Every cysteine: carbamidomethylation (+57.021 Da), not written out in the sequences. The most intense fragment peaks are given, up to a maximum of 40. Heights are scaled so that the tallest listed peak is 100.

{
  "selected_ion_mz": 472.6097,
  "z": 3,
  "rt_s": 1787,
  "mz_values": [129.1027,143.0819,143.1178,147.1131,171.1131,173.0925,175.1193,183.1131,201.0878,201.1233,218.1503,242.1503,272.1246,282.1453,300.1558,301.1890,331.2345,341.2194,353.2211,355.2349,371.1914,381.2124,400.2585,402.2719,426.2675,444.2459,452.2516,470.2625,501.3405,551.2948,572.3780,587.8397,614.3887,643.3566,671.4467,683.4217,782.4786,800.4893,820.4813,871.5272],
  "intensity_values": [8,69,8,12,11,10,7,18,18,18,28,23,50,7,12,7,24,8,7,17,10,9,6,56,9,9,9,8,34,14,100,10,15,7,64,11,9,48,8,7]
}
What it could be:
  LQGPVTHGQPLIR [0.90]
Mods: none
Monoisotopic mass: 1414.8045 Da
Error: +2.0 ppm
Share of listed intensity explained: 9%
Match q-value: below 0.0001
Ions assigned:
m/z 175.1193: y1
m/z 683.4217: y6
m/z 820.4813: y7
m/z 587.8397: y11++
m/z 242.1503: b2
m/z 643.3566: y12-NH3++
m/z 282.1453: b3-NH3
Probably co-isolated: AAEVAVALAK [z=2] - b2 143.0819, y1 147.1131, y2 218.1503, b3 272.1246, y3 331.2345, b4 371.1914, y4 402.2719, y5 501.3405, y6 572.3780, y7 671.4467, y8 800.4893, y9 871.5272

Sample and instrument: The biological material was derived from Moorella thermoacetica ATCC 39073. Sample details: strain: ATCC 39073. Protein cleavage by trypsin. Spectra were recorded on Orbitrap Fusion Lumos using HCD fragmentation.